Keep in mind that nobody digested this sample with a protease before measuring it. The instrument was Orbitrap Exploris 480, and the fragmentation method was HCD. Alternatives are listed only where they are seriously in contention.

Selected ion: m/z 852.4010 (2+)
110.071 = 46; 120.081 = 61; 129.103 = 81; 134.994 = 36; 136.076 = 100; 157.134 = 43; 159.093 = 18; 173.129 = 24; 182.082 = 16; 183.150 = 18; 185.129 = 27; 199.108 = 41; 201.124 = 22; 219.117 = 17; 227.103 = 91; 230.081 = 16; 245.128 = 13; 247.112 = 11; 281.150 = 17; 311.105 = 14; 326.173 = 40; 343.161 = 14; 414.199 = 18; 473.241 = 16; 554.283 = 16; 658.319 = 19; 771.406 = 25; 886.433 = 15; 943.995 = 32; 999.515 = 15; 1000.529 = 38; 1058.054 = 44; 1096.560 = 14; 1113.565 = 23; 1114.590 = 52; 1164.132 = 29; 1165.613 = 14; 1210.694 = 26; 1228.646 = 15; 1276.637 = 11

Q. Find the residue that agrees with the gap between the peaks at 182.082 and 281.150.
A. With a residue mass of 99.068, valine (V) matches the gap of 99.068.

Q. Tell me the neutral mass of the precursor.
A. 1702.787 Da, from (m/z − 1.00728) × 2.

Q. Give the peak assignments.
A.
  182.082 y1
  281.150 y2
  185.129 b2
  414.199 b4
  658.319 b6
  771.406 b7
  886.433 b8
  999.515 b9
  1113.565 b10
  157.134 a2
  343.161 internal IND
  473.241 internal DPFI
  120.081 Imm-F
  136.076 Imm-Y

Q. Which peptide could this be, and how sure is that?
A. {"AINDPFIDLNYM[Oxidation]VY": 0.99}

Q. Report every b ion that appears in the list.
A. b2, b4, b6, b7, b8, b9 and b10.

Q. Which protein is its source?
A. Glyceraldehyde-3-phosphate dehydrogenase (GAPDH, P04406, Homo sapiens), residues 32 to 45.

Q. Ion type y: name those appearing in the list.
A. y1 and y2.